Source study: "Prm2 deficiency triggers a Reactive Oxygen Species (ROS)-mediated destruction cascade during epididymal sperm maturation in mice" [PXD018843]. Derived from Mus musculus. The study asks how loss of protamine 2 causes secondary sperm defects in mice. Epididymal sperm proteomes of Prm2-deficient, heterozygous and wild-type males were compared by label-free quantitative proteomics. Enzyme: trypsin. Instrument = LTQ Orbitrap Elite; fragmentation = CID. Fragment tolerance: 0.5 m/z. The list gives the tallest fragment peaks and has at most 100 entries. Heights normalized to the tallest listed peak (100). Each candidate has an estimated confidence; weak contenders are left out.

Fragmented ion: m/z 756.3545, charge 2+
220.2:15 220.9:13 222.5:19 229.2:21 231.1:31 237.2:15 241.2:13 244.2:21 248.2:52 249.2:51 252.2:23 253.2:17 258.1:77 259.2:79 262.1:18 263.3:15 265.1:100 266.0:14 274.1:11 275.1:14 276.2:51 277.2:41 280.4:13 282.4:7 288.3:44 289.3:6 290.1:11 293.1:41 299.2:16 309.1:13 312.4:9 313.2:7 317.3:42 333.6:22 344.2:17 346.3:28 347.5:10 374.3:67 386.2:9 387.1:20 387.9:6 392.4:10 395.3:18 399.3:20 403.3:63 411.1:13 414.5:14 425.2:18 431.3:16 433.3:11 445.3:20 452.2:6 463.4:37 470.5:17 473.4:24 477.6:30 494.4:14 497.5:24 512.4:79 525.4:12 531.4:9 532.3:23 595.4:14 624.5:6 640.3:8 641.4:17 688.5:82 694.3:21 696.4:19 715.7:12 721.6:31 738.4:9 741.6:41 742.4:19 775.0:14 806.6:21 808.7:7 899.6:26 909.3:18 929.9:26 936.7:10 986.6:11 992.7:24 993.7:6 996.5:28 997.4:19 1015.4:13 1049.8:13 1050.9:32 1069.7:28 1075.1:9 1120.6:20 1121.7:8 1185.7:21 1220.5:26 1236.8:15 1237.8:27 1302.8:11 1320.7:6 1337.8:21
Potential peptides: {"EYVAGGEM[Oxidation]FSHLR": "99%"}
Precursor error: +4.6 ppm
Intensity explained: 25%
Backbone bonds with an ion: 9 of 12
Measured neutral mass: 1510.694 Da
Cleavage: one end was not made by the enzyme
Fragment matches:
a2 265.1
b2-H2O 275.1
y2 288.3
b2 293.1
b3-H2O 374.3
b3 392.4
y3 425.2
b4-H2O 445.3
b4 463.4
y4-H2O 494.4
y4 512.4
y9 2+ 525.4
y5-H2O 641.4
y6 806.6
y8 992.7
y8 isotope 993.7
y10 1120.6
y10 isotope 1121.7
b12-NH3 1320.7
b12 1337.8